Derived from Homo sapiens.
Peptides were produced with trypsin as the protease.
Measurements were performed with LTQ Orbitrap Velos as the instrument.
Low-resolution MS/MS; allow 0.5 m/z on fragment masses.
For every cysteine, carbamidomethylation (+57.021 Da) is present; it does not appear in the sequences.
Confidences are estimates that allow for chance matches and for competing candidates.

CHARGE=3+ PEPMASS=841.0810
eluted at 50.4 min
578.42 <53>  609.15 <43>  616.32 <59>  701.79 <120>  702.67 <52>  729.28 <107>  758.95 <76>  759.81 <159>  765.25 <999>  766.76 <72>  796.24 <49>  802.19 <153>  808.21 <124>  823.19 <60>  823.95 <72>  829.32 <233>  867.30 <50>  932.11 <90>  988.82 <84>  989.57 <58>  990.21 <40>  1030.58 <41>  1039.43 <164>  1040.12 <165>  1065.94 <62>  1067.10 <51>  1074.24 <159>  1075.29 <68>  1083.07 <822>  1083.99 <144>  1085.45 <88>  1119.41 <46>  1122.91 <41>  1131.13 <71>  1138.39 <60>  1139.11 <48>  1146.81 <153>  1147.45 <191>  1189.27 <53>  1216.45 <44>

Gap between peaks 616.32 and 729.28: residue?
Here the gap is 112.96, a match for leucine or isoleucine (L/I) with its residue mass of 113.08.

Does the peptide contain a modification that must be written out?
No modification to report.

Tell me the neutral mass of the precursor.
By the relation M = (m/z − 1.00728) × 3, M is 2520.221 Da.

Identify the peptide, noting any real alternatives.
1. VEKSTNEAMEWMNNKLNLQNK - almost certain, 99%

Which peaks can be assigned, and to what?
609.15  y10^2+
616.32  y5
701.79  y11^2+
729.28  y6
765.25  y19^3+
808.21  y20^3+
932.11  y15^2+
988.82  y16^2+
1039.43  y17^2+
1074.24  y18-H2O^2+
1083.07  y18^2+
1085.45  y9
1119.41  b10
1131.13  b19^2+
1147.45  y19^2+